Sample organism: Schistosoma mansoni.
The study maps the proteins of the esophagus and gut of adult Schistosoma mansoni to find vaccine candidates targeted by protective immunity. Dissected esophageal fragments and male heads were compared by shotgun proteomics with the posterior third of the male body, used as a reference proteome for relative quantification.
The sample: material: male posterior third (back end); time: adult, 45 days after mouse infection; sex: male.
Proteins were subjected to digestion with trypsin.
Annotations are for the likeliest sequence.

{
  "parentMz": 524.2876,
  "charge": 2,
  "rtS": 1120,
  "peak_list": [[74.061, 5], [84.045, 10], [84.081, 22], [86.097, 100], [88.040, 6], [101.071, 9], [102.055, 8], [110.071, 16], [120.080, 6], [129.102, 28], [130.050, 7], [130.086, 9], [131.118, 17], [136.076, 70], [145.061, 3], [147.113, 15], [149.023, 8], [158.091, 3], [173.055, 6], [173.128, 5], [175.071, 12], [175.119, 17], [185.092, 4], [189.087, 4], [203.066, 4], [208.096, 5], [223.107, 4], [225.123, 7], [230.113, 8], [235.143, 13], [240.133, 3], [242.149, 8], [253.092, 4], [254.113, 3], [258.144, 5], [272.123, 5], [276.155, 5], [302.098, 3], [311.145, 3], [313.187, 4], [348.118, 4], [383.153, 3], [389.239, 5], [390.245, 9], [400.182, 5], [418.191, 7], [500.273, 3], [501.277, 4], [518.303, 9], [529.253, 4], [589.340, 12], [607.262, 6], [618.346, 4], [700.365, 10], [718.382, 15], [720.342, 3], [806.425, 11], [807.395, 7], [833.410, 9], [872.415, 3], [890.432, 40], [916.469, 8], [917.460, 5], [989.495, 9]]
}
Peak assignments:
y1 +K: 147.11
y2 +E: 276.16
y3 +I: 389.24
y5 +TQ: 618.35
y7 +ST: 806.43
b2 +IQ: 242.15
y1-H2O: 129.10
y1-NH3: 130.09
y2-H2O: 258.14
y4-NH3: 500.27
y8-H2O: 916.47
y8-NH3: 917.46
b2-NH3: 225.12
int QSTT: 418.19
imm. T: 74.06
imm. E-H2O: 84.05
imm. K-NH3: 84.08
imm. L/I: 86.10
imm. Q: 101.07
imm. E: 102.06
Peptide call: IQSTTQIEK
Confidence: 0.99
Molecular formula: C44H78N12O17
Theoretical neutral mass: 1046.5608 Da
Bonds covered: 5 of 8
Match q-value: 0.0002
Source protein: Septin (S5XLH6)
Residues: 123-131